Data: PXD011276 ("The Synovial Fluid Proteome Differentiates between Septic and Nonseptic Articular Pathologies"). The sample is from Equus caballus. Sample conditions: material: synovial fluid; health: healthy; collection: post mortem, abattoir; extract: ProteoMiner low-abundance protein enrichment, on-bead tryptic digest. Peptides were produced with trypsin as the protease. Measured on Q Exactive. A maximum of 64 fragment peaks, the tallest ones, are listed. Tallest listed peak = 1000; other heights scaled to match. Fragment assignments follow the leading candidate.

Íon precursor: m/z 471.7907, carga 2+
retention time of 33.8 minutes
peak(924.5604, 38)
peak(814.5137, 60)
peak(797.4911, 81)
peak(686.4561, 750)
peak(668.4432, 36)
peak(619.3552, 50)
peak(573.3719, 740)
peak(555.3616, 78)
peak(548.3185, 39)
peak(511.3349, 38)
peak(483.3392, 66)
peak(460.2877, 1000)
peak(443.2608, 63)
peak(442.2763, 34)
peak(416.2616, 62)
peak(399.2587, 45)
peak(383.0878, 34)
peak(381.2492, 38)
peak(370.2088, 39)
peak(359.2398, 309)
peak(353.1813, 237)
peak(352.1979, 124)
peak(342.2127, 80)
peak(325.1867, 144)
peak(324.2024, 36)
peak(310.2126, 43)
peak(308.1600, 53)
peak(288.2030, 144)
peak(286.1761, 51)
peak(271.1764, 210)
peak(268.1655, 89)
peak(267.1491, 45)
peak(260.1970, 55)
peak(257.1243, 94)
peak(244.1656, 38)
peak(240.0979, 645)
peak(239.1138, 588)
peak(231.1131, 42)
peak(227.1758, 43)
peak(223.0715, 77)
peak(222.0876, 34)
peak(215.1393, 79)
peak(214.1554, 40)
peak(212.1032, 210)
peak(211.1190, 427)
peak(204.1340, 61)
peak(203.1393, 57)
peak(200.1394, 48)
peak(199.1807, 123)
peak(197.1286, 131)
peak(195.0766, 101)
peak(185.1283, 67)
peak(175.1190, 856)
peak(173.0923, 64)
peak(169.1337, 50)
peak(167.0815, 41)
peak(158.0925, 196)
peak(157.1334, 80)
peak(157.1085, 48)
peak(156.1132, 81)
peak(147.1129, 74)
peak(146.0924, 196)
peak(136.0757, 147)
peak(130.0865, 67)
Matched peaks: 157.1085 y1-H2O; 157.1334 int(AI-CO); 158.0925 y1-NH3; 173.0923 int(TA); 175.1190 y1; 185.1283 int(AI); 197.1286 int(LT-H2O); 199.1807 int(LL-CO); 215.1393 int(LT); 227.1758 int(LL); 239.1138 b2-H2O; 240.0979 b2-NH3; 257.1243 b2; 268.1655 int(LTA-H2O); 271.1764 y2-NH3; 286.1761 int(LTA); 288.2030 y2; 342.2127 a3; 352.1979 b3-H2O; 353.1813 b3-NH3; 359.2398 y3; 370.2088 b3; 399.2587 int(LLTA); 442.2763 y4-H2O; 443.2608 y4-NH3; 460.2877 y4; 555.3616 y5-H2O; 573.3719 y5; 668.4432 y6-H2O; 686.4561 y6; 797.4911 y7-NH3; 814.5137 y7
Potential peptides:
1. QQLLTAIR (confidence 0.99)
Modifications: none
Matched intensity: 74%
Bond coverage: 7 of 7
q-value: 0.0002
Protein match: Fibulin-7 (FBLN7, F6WD07)
Protein's organism: Equus caballus
Order taken from the database: none